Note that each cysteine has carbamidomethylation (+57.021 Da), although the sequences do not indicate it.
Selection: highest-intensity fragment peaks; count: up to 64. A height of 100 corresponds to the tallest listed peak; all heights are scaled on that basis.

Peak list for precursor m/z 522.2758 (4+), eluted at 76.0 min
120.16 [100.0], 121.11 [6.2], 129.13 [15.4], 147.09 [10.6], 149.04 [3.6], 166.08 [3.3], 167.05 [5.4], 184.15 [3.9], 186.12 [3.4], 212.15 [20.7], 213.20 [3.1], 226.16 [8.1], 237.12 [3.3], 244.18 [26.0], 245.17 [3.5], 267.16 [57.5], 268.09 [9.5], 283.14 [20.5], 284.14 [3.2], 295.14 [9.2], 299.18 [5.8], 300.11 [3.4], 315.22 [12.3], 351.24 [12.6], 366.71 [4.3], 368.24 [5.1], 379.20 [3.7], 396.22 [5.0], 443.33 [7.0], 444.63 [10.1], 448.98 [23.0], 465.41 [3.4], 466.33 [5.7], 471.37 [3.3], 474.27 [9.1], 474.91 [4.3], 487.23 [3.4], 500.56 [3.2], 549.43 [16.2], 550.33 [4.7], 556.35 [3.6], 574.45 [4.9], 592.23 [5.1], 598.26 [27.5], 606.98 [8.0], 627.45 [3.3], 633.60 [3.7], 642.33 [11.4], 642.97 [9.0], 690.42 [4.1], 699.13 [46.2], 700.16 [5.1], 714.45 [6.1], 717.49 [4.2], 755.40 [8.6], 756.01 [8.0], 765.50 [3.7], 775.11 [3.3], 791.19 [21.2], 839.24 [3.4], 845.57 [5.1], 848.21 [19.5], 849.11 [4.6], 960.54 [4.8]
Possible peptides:
  FFPNAILADHDMSAIKAPK (confidence 99%)
PTMs: none
Elemental formula: C96H148N24O26S
Calculated mass: 2085.0717 Da
Matched intensity: 59%
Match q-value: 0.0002
Residues the ladder does not order: none
Identified fragments: imm F at 120.16, y1-H2O at 129.13, y1 at 147.09, y2-H2O at 226.16, y2 at 244.18, a2 at 267.16, b2 at 295.14, y3 at 315.22, y4 at 443.33, y10++ at 549.43, y5 at 556.35, y11++ at 606.98, y6 at 627.45, y12++ at 642.33, b6 at 690.42, y13++ at 699.13, y7 at 714.45, y14++ at 755.40, y15++ at 791.19, y8 at 845.57, y16++ at 848.21, y9 at 960.54

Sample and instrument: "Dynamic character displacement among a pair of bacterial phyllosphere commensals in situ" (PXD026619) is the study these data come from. Species listed for the study: Rhizobium sp. Leaf68 and Sphingomonas sp. Leaf257. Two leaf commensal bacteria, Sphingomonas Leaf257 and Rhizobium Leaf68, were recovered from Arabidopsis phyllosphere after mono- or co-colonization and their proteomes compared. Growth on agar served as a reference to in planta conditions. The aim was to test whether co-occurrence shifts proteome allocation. Proteolysis was carried out with trypsin. Setup: Orbitrap Fusion, HCD. MS2 resolution: low (0.5 m/z tolerance).